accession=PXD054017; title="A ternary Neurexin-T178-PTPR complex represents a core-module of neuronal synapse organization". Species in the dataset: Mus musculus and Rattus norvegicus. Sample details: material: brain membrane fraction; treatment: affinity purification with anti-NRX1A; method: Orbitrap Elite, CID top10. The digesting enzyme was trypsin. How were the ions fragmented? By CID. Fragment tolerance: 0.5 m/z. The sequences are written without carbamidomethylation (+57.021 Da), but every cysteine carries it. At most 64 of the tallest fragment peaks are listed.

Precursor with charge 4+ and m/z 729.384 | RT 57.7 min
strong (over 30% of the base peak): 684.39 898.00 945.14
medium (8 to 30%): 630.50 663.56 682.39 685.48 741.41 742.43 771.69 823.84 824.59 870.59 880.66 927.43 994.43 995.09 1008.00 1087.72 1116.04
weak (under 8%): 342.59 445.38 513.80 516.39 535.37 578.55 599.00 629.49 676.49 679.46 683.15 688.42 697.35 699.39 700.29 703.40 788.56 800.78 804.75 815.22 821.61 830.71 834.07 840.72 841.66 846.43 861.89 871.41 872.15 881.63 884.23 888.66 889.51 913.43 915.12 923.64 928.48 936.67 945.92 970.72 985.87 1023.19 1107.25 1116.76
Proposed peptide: TQAQVSSPIVTENKYIEVGEGPAALQGK [90%]
Formula: C127H208N34O44 | Share of listed intensity explained: 41% | Cleavages seen: 9 of 27 | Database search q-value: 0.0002 | Protein: Rho GTPase-activating protein 32 (Arhgap32, Q811P8) | Position in protein: 607-634 | Measured neutral mass: 2913.507 Da | Order not fixed by the main ion series: T1-Y15, P22-A23, L25-K28
Identified fragments: 445.38 y4 | 516.39 y5 | 684.39 y7 | 685.48 y7 iso1 | 741.41 y8 | 823.84 b15^2+ | 870.59 y9 | 871.41 y9 iso1 | 880.66 b16^2+ | 927.43 y10 | 928.48 y10 iso1 | 945.14 b17^2+ | 994.43 b18^2+ or b10-17 | 1023.19 b19^2+ | 1087.72 b20^2+ | 1116.04 b21^2+